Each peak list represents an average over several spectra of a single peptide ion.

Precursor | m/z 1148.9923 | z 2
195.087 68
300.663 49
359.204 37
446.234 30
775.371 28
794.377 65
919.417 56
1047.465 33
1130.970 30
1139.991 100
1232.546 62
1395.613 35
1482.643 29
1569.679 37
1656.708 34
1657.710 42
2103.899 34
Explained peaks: b2 195.087 | y3 359.204 | y4 446.234 | y8 775.371 | y10 919.417 | y11 1047.465 | precursor-H2O(2+) 1139.991 | y13 1232.546 | y14 1395.613 | y15 1482.643 | y16 1569.679 | y17 1656.708 | y17 M+1 1657.710
Peptide candidates: {"HGSGSSQSSSYGQQGSGSGQSPSR": 0.90}
Mods: none
Elemental formula: C88H137N33O40
Theoretical neutral mass: 2295.9701 Da
Cleavages seen: 11 of 23
From protein: Hornerin (HRNR, Q86YZ3)
Order taken from the database: H1-G2, S3-Q7, G12-Q13, G15-S16, G17-Q20, P22-R24

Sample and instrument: The biological material was derived from Homo sapiens. Peptides were fragmented with HCD.